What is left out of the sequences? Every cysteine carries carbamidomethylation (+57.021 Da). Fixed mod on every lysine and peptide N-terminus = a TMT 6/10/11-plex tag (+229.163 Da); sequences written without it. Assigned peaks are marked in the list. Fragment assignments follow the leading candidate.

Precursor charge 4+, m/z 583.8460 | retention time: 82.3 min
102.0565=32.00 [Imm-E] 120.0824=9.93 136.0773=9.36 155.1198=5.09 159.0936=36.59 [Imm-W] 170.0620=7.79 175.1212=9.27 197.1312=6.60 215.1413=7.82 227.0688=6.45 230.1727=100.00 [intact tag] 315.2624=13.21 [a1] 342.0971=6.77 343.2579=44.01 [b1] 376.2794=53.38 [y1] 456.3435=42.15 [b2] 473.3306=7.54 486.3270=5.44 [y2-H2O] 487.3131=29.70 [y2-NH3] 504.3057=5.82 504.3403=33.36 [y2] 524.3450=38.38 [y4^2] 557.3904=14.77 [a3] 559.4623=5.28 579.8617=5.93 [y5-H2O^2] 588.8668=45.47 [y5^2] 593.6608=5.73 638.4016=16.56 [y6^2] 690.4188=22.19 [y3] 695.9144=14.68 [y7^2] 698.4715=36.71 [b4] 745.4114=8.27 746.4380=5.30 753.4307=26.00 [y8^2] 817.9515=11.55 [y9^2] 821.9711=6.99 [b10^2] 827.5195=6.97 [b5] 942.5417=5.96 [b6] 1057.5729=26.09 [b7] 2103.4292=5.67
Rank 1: IIEIEDDVEKWQK (confident, 99%)
Modifications: only the fixed ones | Chemical formula: C98[13C]12H177N20[15N]3O31 | Cleavages seen: 11 of 12

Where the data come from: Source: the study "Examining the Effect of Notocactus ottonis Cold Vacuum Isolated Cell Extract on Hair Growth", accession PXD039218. Experimental condition: organism: Mus musculus; material: skin; treatment: vehicle (propylene glycol, ethanol, water); time: 1 week; fraction: 4. Protein cleavage by trypsin. Acquisition details: instrument Q Exactive, fragmentation HCD.